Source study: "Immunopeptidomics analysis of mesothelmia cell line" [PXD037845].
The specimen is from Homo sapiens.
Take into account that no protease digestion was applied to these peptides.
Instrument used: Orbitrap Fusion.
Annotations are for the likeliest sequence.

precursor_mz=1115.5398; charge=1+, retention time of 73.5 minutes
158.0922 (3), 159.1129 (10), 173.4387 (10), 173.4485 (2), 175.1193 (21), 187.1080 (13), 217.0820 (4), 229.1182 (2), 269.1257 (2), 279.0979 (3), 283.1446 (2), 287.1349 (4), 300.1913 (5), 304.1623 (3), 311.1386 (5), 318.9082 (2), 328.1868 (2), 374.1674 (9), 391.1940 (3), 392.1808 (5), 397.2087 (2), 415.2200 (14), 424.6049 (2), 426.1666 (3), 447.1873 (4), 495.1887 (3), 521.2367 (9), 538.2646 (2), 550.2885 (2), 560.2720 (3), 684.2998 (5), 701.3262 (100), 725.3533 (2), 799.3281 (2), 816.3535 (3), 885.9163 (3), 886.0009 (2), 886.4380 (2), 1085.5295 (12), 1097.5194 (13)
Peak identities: 701.3262 y5+, 175.1193 y1+, 415.2200 b4+, 1097.5194 precursor-H2O+, 187.1080 b2+, 159.1129 a2+, 521.2367 y4-NH3+, 392.1808 LDY internal, 311.1386 YF internal, 684.2998 y5-NH3+, 300.1913 b3+, 217.0820 SE internal, 279.0979 DY internal, 816.3535 y6+, 391.1940 y3+, 426.1666 DYF internal, 560.2720 b5-H2O+, 304.1623 y2+, 538.2646 y4+, 229.1182 LD internal, 397.2087 b4-H2O+, 799.3281 y6-NH3+, 725.3533 b6+, 283.1446 YF-CO internal, 328.1868 VLD internal
Candidate peptides: {"SVLDYFSER": 0.99}
Calculated monoisotopic mass: 1114.5295 Da; Matched intensity: 80%; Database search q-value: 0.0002; Protein: Mediator of RNA polymerase II transcription subunit 6 (MED6, O75586); Observed mass: 1114.533 Da; Order not fixed by the main ion series: S1-V2